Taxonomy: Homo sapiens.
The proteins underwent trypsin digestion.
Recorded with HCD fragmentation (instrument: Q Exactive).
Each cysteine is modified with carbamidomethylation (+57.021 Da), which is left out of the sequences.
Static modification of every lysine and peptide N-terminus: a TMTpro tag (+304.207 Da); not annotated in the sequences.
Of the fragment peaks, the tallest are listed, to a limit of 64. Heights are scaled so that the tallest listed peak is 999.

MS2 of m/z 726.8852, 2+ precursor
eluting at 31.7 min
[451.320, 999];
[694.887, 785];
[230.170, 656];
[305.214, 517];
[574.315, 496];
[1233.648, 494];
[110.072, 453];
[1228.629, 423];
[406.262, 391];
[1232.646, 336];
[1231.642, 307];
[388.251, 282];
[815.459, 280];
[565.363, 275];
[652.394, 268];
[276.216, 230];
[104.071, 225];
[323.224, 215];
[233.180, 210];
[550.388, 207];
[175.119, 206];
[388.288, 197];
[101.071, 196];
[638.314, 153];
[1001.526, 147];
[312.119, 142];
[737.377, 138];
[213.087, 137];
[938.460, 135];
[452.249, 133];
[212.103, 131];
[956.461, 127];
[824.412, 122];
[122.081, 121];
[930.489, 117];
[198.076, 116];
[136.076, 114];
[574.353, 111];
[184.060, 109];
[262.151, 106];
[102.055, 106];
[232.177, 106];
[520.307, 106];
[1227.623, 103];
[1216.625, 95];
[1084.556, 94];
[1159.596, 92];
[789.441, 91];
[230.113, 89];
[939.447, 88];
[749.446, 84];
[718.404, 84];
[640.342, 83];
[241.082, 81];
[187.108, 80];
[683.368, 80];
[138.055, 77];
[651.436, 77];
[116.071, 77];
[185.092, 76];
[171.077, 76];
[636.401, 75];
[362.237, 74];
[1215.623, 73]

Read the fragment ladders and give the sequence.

A precursor at m/z 726.8852 with charge 2+ means a neutral mass of 1451.756 Da.

y fragments, read from the C-terminus, starting with one water and one proton (19.018):
y1 451.320: +432.302 = K(+304.21)
y2 565.363: +114.043 = N
y3 652.394: +87.031 = S
y4 815.459: +163.065 = Y
y5 930.489: +115.030 = D
y6 1001.526: +71.037 = A
Going from the last y ion to the whole peptide (MH+): 451.24 = M(+15.99) with the terminal +304.21

Starting from a proton (1.007), the b series reads from the N-terminus:
b1 452.249: +451.242 = M(+15.99) with the terminal +304.21
b ion 638.314: +186.065 = a gap that fits W, or A + D, or E + G (order open)

The peptide M(ox)ADYSNK is the match, with a theoretical mass of 1451.758 Da.

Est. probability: 0.99
Annotated peaks:
451.320,y1
565.363,y2
652.394,y3
815.459,y4
930.489,y5
1001.526,y6
452.249,b1
638.314,b3
574.315,b3-CH4SO
737.377,b4-CH4SO
824.412,b5-CH4SO
938.460,b6-CH4SO
694.887,precursor-CH4SO^2+
136.076,Imm-Y
305.214,whole tag